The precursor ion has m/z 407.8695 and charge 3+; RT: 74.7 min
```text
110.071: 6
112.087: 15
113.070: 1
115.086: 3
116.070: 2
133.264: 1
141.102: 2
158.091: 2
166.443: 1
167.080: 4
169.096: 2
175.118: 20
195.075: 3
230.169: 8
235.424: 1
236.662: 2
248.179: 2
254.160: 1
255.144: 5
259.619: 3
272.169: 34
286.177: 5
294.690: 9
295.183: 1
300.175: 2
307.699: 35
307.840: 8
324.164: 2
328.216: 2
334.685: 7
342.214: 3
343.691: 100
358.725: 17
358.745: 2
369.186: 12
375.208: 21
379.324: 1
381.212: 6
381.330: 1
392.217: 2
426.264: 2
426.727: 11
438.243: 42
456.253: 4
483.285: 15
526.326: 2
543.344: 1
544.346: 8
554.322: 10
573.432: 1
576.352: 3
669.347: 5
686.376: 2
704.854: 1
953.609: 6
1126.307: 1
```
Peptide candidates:
1) (tmt)-RGGADPS(ph)PR - almost certain, 98%
Modified residues: a TMT 6/10/11-plex tag on the N-terminus and phosphorylation on S7 | Molecular formula: C44[13C]4H82N16[15N]O18P | Calculated monoisotopic mass: 1220.5866 Da | Explained intensity: 66% | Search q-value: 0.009 | From protein: Protein kinase domain-containing protein (CHLRE_10g434500v5, A0A2K3DA31) | Protein positions: 1064-1072 | Species: Chlamydomonas reinhardtii | Measured neutral mass: 1220.587 Da
Peaks accounted for: y1 175.118, y2 272.169, b4^2+ 286.177, b5 686.376, b5^2+ 343.691, b6^2+ 392.217, y1-NH3 158.091, y2-H2O 254.160, y2-NH3 255.144, y4-H3PO4 438.243, b2-NH3 426.264, b3-NH3 483.285, b4-NH3 554.322, b5-NH3 669.347, b5-H2O^2+ 334.685, b7-H3PO4^2+ 426.727, p-H3PO4^3+ 375.208, R-NH3 immonium 112.087, whole tag 230.169

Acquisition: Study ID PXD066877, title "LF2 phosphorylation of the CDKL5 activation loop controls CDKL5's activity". The sample derives from Chlamydomonas reinhardtii. Experimental condition: method: TMT 6-plex, Q Exactive Plus. Enzyme: trypsin. Ions fragmented via HCD.